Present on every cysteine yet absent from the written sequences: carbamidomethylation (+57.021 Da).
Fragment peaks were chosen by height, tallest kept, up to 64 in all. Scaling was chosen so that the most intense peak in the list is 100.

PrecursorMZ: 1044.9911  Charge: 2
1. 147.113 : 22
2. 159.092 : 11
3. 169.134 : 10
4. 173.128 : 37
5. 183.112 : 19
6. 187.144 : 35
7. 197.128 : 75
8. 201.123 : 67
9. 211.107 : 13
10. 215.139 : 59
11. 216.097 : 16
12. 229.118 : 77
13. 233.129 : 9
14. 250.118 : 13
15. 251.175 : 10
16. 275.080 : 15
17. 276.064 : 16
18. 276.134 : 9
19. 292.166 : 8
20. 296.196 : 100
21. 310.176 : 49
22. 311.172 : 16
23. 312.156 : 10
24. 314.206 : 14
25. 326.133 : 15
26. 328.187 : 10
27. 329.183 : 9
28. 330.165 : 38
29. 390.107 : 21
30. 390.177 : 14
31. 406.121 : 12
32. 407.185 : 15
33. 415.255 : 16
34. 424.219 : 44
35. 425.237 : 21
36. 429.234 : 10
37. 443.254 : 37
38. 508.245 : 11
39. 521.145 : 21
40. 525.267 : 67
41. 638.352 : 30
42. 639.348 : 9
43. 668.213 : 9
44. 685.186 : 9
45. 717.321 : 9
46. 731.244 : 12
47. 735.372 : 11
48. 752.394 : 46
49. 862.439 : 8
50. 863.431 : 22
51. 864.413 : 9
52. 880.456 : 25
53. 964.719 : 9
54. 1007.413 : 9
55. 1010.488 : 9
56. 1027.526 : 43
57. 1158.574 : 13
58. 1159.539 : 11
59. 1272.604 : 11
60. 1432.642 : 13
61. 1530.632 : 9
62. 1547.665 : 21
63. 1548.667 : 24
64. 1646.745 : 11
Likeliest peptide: LTVEVDCNMFQNLTNYK
Match confidence: high, 99%
Modifications: only the fixed ones; Calculated monoisotopic mass: 2087.9656 Da; Share of listed intensity explained: 88%; Bond coverage: 15 of 16; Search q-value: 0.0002; Neutral mass: 2087.968 Da; Stretches of unproven order: L1-T2
Peak identities:
- b3-H2O, 296.196
- internal VE, 229.118
- b2-H2O, 197.128
- internal TV, 201.123
- y4, 525.267
- b2, 215.139
- y2, 310.176
- y6, 752.394
- y3, 424.219
- y8, 1027.526
- internal TVE, 330.165
- internal TV-CO, 173.128
- b4, 443.254
- a2, 187.144
- y5, 638.352
- y7, 880.456
- y12 13C, 1548.667
- y1, 147.113
- y7-NH3, 863.431
- b4-H2O, 425.237
- y12, 1547.665
- internal DCN, 390.107
- internal DCNM, 521.145
- internal TV-H2O, 183.112
- internal TN, 216.097
- a4, 415.255
- internal DC, 276.064
- internal NLT-H2O, 311.172
- internal CN, 275.080
- internal FQN, 390.177
- b3, 314.206
- y11, 1432.642
- y9, 1158.574
- internal VE-H2O, 211.107
- internal CNM, 406.121
- y13, 1646.745
- y10, 1272.604
- y6-NH3, 735.372
- y4-NH3, 508.245
- internal TVEV, 429.234
- internal VEV, 328.187
- internal TVE-H2O, 312.156
- internal FQ, 276.134
- y12-NH3, 1530.632
- y8-NH3, 1010.488
- internal NLT, 329.183
- y2-H2O, 292.166
- y7-H2O, 862.439

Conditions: Digest: trypsin. Which instrument and fragmentation? Q Exactive HF and HCD.